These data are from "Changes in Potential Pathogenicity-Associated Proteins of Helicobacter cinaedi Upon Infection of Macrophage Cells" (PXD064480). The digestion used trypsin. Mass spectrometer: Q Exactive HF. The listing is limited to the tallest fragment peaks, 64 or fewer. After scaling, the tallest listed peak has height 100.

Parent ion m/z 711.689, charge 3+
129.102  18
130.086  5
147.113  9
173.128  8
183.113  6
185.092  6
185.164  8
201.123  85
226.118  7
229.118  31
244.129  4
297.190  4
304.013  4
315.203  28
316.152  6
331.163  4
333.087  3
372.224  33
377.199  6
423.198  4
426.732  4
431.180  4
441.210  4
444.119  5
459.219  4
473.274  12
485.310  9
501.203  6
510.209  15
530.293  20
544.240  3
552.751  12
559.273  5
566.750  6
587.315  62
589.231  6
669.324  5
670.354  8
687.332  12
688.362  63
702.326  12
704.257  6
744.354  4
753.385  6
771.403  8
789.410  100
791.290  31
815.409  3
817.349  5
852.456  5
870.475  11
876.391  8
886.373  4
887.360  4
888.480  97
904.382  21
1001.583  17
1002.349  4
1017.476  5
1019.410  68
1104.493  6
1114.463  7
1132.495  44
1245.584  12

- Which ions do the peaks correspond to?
  129.102 (y1-H2O) | 130.086 (y1-NH3) | 147.113 (y1) | 201.123 (a2) | 226.118 (int GPA) | 229.118 (b2) | 244.129 (int DK) | 297.190 (y3-H2O) | 315.203 (y3) | 316.152 (b3) | 331.163 (int SDK) | 333.087 (int GC[+57.0215]D) | 372.224 (y4) | 431.180 (b4) | 459.219 (int SDKQ) | 473.274 (y5) | 501.203 (b9-H2O^2) | 510.209 (b9^2) | 530.293 (y6) | 559.273 (b5) | 566.750 (b10^2) | 587.315 (y7) | 669.324 (b6-H2O) | 670.354 (y8-H2O) | 687.332 (b6) | 688.362 (y8) | 744.354 (b7) | 771.403 (y9-H2O) | 789.410 (y9) | 870.475 (y10-H2O) | 876.391 (a8) | 886.373 (b8-H2O) | 887.360 (b8-NH3) | 888.480 (y10) | 904.382 (b8) | 1019.410 (b9) | 1104.493 (a10) | 1132.495 (b10) | 1245.584 (b11)

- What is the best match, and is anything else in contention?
  DLSDKQGC[+57.0215]DLIVTTGGTGPAK
Chance of being right: 0.99
Next best: none

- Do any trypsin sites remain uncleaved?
  Yes, 1; the enzyme did not cut after K5.